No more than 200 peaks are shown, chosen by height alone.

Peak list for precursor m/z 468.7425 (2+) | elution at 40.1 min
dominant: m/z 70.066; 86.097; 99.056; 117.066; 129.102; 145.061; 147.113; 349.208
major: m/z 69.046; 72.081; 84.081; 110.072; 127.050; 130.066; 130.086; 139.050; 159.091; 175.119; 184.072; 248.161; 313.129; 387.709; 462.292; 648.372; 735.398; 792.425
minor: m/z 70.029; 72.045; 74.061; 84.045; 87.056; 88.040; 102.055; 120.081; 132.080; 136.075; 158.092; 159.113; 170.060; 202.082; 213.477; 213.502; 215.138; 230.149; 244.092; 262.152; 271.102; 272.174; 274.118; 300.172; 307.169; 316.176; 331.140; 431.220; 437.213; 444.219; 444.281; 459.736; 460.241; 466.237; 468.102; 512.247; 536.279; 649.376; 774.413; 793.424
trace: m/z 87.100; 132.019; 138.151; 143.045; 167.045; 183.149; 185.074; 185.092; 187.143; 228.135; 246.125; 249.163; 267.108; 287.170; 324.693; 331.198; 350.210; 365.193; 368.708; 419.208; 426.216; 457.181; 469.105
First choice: GSGSWLTTK (very high)
Modifications: none; Formula: C41H65N11O14; Calculated monoisotopic mass: 935.4712 Da; Share of listed intensity explained: 68%; Backbone bonds with an ion: 7 of 8; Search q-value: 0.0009; Protein: NTR domain-containing protein (DPMN_172131, A0A9D4E2J1); Residues: 1287-1295; Taxon: Dreissena polymorpha; Observed mass: 935.470 Da; Order not shown by the fragments: G1-S2
Annotated peaks: 86.097 is imm(L/I), 117.066 is a2, 145.061 is b2, 349.208 is y3, 147.113 is y1, 129.102 is y1-H2O, 159.091 is imm(W), 462.292 is y4, 84.081 is imm(K-NH3), 248.161 is y2, 648.372 is y5, 130.086 is y1-NH3, 127.050 is b2-H2O, 184.072 is b3-H2O, 792.425 is y7, 313.129 is GSW-H2O internal, 387.709 is y7-H2O²⁺, 735.398 is y6, 74.061 is imm(T), 316.176 is y5-NH3²⁺, 274.118 is SW internal, 331.140 is GSW internal, 230.149 is y2-H2O, 459.736 is precursor-H2O²⁺, 202.082 is b3, 793.424 is y7+i, 649.376 is y5+i, 215.138 is LT internal, 444.281 is y4-H2O, 271.102 is b4-H2O, 272.174 is WL-CO internal, 460.241 is precursor-H2O²⁺+i, 774.413 is y7-H2O, 300.172 is WL internal, 87.100 is imm(L/I)+i, 331.198 is y3-H2O, 350.210 is y3+i, 457.181 is b5-H2O, 246.125 is SW-CO internal, 185.074 is b3-H2O+i, 324.693 is y5²⁺, 187.143 is LT-CO internal, 249.163 is y2+i

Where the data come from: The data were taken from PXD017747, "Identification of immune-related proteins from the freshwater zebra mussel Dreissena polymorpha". The specimen is from Dreissena polymorpha. Proteolysis: trypsin. Mass spectrometer: Q Exactive HF.